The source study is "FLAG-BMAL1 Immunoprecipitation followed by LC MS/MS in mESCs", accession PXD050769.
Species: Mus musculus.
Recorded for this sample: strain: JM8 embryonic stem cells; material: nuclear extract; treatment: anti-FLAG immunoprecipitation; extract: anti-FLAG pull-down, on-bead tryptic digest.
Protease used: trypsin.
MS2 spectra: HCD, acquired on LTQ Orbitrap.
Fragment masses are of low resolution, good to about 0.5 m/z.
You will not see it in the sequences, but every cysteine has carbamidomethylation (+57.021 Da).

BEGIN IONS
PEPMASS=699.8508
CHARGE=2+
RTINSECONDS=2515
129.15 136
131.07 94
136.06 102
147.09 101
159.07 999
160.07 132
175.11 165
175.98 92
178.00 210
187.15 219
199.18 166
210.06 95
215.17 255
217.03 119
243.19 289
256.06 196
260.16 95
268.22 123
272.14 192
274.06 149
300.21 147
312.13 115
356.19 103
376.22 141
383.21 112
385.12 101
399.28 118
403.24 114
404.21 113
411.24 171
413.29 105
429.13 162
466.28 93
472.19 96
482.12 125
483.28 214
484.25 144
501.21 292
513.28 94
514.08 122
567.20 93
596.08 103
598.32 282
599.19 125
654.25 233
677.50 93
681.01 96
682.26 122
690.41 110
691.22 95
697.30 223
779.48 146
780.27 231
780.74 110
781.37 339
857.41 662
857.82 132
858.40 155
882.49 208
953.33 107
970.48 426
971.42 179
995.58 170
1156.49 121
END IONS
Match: ELWLCVNTAHR [secure]
PTMs: only the fixed ones
Elemental formula: C61H95N19O17S
Calculated mass: 1397.6874 Da
Intensity explained: 40%
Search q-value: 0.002
Precursor neutral mass: 1397.687 Da
Order not shown by the fragments: E1-L2
Fragment ions: immonium W 159.07, y7 857.41, y8 970.48, b2 243.19, y5 598.32, a2 215.17, y6 697.30, y8 13C 971.42, b3-H2O 411.24, y1 175.11, b3 429.13, y4 484.25, y5 13C 599.19, y9 1156.49, y2 312.13, y3 383.21, y4-H2O 466.28